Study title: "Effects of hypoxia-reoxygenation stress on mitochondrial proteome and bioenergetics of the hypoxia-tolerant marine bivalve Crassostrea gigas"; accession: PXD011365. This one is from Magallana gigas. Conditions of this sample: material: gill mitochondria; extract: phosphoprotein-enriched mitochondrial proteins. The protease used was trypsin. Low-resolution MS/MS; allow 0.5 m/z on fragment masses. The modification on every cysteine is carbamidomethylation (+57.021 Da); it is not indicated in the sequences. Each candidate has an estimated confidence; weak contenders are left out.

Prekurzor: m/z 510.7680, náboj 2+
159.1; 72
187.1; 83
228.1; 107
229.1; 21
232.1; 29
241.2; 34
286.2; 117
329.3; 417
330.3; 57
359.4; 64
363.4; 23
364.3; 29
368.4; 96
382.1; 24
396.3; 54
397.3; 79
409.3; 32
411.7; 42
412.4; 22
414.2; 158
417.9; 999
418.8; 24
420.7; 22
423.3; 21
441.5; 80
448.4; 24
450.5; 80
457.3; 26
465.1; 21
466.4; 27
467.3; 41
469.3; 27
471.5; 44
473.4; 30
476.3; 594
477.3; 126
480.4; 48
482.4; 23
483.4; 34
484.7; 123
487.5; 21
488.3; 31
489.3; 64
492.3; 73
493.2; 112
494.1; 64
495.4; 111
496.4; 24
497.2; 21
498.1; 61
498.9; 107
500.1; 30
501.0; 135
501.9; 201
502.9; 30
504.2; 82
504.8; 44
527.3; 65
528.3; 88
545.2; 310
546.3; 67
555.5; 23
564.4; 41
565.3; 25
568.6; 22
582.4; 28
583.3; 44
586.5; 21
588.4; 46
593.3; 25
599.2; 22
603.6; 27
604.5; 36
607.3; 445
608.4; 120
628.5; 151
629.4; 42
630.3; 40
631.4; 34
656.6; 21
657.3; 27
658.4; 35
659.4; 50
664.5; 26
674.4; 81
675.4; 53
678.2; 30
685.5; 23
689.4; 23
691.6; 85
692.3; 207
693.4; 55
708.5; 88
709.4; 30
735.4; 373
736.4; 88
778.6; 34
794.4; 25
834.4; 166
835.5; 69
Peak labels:
232.1: y2
329.3: y3
476.3: y4
607.3: y5
735.4: y6
368.4: y6^2
834.4: y7
417.9: y7^2
187.1: b2
286.2: b3
414.2: b4
545.2: b5
692.3: b6
527.3: b5-18
528.3: b5-17
159.1: a2
501.9: precursor-18^2
477.3: y4 13C
546.3: b5 13C
608.4: y5 13C
693.4: b6 13C
736.4: y6 13C
835.5: y7 13C
Ranking:
#1 SVVQMFPGR, probability 0.99
PTMs: none | Formula: C45H73N13O12S | Calculated mass: 1019.5222 Da | Backbone bonds with an ion: 6 of 8 | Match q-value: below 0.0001 | Neutral mass: 1019.521 Da | Stretches of unproven order: S1-V2, G8-R9